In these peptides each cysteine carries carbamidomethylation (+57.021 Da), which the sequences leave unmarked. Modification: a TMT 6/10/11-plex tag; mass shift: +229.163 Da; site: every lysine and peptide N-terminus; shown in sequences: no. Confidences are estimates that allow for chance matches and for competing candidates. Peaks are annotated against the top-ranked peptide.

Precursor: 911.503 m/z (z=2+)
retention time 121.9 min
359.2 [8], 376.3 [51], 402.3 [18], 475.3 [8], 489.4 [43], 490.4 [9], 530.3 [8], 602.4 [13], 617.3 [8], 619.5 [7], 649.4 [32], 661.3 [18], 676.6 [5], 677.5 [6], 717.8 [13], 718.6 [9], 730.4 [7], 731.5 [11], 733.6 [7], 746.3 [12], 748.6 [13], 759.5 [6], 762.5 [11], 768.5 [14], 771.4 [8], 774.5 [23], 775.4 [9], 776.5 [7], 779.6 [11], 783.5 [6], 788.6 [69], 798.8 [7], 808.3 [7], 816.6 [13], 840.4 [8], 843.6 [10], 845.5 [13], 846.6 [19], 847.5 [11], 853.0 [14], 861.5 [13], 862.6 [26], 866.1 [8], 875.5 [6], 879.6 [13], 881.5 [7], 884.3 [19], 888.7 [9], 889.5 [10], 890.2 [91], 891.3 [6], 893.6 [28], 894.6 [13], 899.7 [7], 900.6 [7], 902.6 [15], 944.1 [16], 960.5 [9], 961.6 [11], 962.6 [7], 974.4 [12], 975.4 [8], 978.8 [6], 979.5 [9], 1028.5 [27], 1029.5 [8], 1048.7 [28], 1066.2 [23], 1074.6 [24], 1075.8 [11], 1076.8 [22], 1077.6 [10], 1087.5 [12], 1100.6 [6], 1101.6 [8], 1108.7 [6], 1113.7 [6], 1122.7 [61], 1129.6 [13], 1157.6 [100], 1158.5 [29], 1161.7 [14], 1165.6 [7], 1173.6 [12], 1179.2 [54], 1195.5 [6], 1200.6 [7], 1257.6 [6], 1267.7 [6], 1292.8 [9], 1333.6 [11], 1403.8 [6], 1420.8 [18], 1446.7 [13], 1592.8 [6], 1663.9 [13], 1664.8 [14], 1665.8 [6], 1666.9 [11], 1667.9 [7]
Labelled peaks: y1-NH3+ (359.2); y1+ (376.3); b2+ (402.3); y2+ (489.4); y2+ iso1 (490.4); b3+ (530.3); y3+ (649.4); b4+ (661.3); y4-NH3+ (731.5); y4+ (748.6); y11-H2O++ (759.5); y11++ (768.5); b5+ (774.5); b5+ iso1 (775.4); b6-H2O+ (843.6); y5-NH3+ (845.5); b6+ (861.5); y5+ (862.6); precursor-H2O++ (902.6); b7+ (960.5); y6+ (961.6); y6+ iso1 (962.6); y7+ (1048.7); b8+ (1074.6); b8+ iso1 (1075.8); y8+ (1161.7); b9+ (1173.6); y9+ (1292.8); b10+ (1333.6); y10-NH3+ (1403.8); y10+ (1420.8); b11+ (1446.7)
First choice: GDQMISVNVCIK (secure)
Mods: only the fixed ones | Theoretical neutral mass: 1820.9894 Da | Share of listed intensity explained: 33% | From protein: Germinal-center associated nuclear protein (MCM3AP, O60318) | Location: 1419-1430 | Species: Homo sapiens | Neutral mass: 1820.991 Da | Residues the ladder does not order: none

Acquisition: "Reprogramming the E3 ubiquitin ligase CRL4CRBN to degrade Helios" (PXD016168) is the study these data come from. Sample origin: Homo sapiens. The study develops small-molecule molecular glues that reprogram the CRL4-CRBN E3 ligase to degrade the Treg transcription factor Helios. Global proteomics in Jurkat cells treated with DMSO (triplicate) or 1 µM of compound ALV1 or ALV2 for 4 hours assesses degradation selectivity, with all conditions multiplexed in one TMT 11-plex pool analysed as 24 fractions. Sample conditions: run type: fraction series; strain: Jurkat; material: cells; health: T-cell acute lymphoblastic leukemia cell line; time: 4 hours; tmt channels: vehicle (DMSO) x3, ALV1 1 µM, ALV2 1 µM; fraction: 9. The proteins underwent trypsin digestion. Tandem mass spectra were obtained on Orbitrap Fusion Lumos by means of CID fragmentation. Fragment tolerance: 0.5 m/z.